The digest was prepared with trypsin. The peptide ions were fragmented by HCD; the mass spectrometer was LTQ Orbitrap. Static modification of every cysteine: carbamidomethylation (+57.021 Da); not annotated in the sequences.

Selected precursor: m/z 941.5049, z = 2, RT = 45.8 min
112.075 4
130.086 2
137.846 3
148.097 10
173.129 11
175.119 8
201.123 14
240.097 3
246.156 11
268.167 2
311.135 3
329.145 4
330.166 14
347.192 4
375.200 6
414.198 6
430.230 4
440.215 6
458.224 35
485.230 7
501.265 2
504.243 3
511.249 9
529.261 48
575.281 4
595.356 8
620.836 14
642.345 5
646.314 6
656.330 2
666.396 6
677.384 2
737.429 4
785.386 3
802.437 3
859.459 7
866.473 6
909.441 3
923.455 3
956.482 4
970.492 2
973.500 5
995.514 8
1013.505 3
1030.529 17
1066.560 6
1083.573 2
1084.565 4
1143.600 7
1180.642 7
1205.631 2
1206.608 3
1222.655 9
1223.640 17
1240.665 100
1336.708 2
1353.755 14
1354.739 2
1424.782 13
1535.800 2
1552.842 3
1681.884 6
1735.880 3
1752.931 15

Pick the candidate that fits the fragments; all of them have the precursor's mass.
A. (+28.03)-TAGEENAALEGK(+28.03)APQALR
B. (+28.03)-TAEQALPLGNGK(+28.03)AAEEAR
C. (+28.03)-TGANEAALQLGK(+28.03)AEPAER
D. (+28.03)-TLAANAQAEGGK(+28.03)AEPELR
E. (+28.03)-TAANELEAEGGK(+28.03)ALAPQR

Answer: B

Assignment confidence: strong, 90%
Ions assigned: b1 at 130.086, a2 at 173.129, y1 at 175.119, b2 at 201.123, y2 at 246.156, int(PLG) at 268.167, int(AEQ-H2O) at 311.135, int(AEQ) at 329.145, b3 at 330.166, y3 at 375.200, a4 at 430.230, b4-H2O at 440.215, b4 at 458.224, a5 at 501.265, y4 at 504.243, b5-H2O at 511.249, b5 at 529.261, y5 at 575.281, int(PLGNGK(+28.03)) at 595.356, y12^2 at 620.836, b6 at 642.345, y6 at 646.314, y13^2 at 677.384, y7 at 802.437, y8 at 859.459, y9-NH3 at 956.482, y9 at 973.500, y10-NH3 at 1013.505, y10 at 1030.529, y11 at 1143.600, y12-H2O at 1222.655, y12-NH3 at 1223.640, y12 at 1240.665, y13-NH3 at 1336.708, y13 at 1353.755, y14 at 1424.782, y15-NH3 at 1535.800, y15 at 1552.842, y16 at 1681.884, y17-NH3 at 1735.880, y17 at 1752.931